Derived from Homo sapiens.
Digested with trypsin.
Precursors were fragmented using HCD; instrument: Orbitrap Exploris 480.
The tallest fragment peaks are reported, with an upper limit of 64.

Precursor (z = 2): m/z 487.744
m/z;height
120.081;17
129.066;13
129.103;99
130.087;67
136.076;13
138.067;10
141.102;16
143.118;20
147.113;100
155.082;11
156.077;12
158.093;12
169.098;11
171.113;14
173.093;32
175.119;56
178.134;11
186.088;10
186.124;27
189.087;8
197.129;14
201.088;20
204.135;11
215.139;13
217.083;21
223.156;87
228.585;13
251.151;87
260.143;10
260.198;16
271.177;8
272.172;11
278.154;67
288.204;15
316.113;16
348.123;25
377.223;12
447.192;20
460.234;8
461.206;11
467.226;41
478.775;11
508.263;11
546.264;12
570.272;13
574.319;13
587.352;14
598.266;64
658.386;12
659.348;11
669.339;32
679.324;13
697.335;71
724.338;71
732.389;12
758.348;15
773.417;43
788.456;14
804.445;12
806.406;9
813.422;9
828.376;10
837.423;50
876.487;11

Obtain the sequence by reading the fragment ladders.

The precursor m/z of 487.744 at charge 2+ translates to a neutral mass of 973.473 Da.

We read the y series from the C-terminus, starting from water plus a proton (19.018):
y1 147.113: +128.095 = K
y2 278.154: +131.041 = M
y3 377.223: +99.069 = V
y4 508.263: +131.040 = M
y6 724.338: +216.075 = a gap that fits D + T, or E + S (order open)
y7 837.423: +113.085 = L/I
What is left from the last y ion to MH+: 137.06 = H

b ions, from the N-terminus, starting at a proton (1.007):
b2 251.151: +250.144 = a gap that fits H + L/I (order open)
b4 467.226: +216.075 = a gap that fits D + T, or E + S (order open)
b5 598.266: +131.040 = M
b6 697.335: +99.069 = V
b7 828.376: +131.041 = M
From the last b ion up to MH+ less water: 128.09 = K

These steps get as far as HL<216.075>MVMK, leaving the gaps open. Leu and Ile weigh the same, so both are written L.

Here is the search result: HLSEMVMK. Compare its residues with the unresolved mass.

- SE: calculated 216.075, observed 216.075
The peptide's calculated mass is 973.473 Da.

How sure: 0.99
Peak annotations: 129.103 (y1-18), 130.087 (y1-17), 147.113 (y1), 189.087 (internal-SE-28), 217.083 (internal-SE), 223.156 (a2), 251.151 (b2), 260.143 (y2-18), 278.154 (y2), 348.123 (internal-SEM), 377.223 (y3), 447.192 (internal-SEMV), 461.206 (internal-LSEM), 467.226 (b4), 508.263 (y4), 570.272 (a5), 598.266 (b5), 669.339 (a6), 679.324 (b6-18), 697.335 (b6), 724.338 (y6), 828.376 (b7), 837.423 (y7)
Probably co-isolated: AEDAVEAIR, 2+, precursor 487.25. Ions: 175.119 (y1), 201.088 (b2), 288.204 (y2), 316.113 (b3), 587.352 (y5), 658.386 (y6), 773.417 (y7)